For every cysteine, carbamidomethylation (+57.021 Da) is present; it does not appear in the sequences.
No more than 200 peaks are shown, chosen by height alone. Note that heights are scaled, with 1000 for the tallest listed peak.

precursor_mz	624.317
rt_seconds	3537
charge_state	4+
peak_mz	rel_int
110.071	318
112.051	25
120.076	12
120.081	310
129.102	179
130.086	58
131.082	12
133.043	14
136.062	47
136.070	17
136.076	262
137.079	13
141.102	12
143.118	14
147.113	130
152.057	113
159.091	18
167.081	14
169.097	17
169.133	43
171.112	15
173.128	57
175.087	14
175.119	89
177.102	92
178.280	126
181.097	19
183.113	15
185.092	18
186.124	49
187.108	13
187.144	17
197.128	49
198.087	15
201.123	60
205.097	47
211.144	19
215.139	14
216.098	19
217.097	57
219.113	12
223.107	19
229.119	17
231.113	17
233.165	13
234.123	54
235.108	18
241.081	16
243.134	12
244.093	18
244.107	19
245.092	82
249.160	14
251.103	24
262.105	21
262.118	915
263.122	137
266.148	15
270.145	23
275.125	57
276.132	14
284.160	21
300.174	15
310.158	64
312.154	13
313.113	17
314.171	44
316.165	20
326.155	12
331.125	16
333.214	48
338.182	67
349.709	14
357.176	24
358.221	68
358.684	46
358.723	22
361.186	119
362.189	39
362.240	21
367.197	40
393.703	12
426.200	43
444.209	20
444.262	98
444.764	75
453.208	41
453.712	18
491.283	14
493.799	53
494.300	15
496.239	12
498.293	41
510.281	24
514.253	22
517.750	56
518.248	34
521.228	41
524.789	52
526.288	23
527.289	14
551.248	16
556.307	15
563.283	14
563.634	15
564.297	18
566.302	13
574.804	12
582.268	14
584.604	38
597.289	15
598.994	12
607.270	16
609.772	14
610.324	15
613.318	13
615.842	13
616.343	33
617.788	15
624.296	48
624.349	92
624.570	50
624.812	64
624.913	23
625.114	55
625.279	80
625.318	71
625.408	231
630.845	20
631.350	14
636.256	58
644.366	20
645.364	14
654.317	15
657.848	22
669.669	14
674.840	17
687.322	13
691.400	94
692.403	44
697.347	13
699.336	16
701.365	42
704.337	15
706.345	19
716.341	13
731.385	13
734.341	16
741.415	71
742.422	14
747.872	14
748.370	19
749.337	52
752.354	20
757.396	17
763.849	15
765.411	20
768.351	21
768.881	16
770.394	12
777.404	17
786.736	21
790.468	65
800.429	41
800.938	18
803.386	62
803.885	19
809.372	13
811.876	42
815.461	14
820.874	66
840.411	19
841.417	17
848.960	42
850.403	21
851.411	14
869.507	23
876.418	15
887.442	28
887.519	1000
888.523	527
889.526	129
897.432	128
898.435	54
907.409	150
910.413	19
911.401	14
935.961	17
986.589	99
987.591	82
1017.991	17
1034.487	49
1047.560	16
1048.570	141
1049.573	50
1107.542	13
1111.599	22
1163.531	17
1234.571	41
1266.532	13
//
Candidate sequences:
1. HHKLQVEQFLAEHGSEYQSVK	fairly high
Mods: none
Elemental formula: C111H168N32O34
Theoretical neutral mass: 2493.2401 Da
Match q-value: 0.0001
Precursor neutral mass: 2493.239 Da
Residues whose order the peaks leave open: K3-Q5, E7-Q8, F9-L10, S15-E16, Y17-Q18, S19-V20
Peak assignments: 147.113 y1 | 333.214 y3 | 840.411 y7 | 897.432 y8 | 1034.487 y9 | 517.750 y9 2+ | 1163.531 y10 | 582.268 y10 2+ | 1234.571 y11 | 617.788 y11 2+ | 747.872 y13 2+ | 876.418 y15 2+ | 275.125 b2 | 644.366 b5 | 630.845 b10 2+ | 935.961 b16 2+ | 129.102 y1-H2O | 130.086 y1-NH3 | 803.386 y14-NH3 2+ | 498.293 b4-H2O | 314.171 b5-NH3 2+ | 657.848 b11-NH3 2+ | 357.176 internal QVE | 110.071 imm. H | 120.081 imm. F | 136.076 imm. Y | 137.079 imm. Y 13C | 518.248 y9 2+ 13C | 631.350 b10 2+ 13C | 645.364 b5 13C | 748.370 y13 2+ 13C | 803.885 y14-NH3 2+ 13C | 841.417 y7 13C | 898.435 y8 13C

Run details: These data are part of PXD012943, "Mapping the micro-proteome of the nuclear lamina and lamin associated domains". The sample originates from Mus musculus. Enzyme used for proteolysis: trypsin. The instrument in this experiment was LTQ Orbitrap; ions were fragmented by HCD.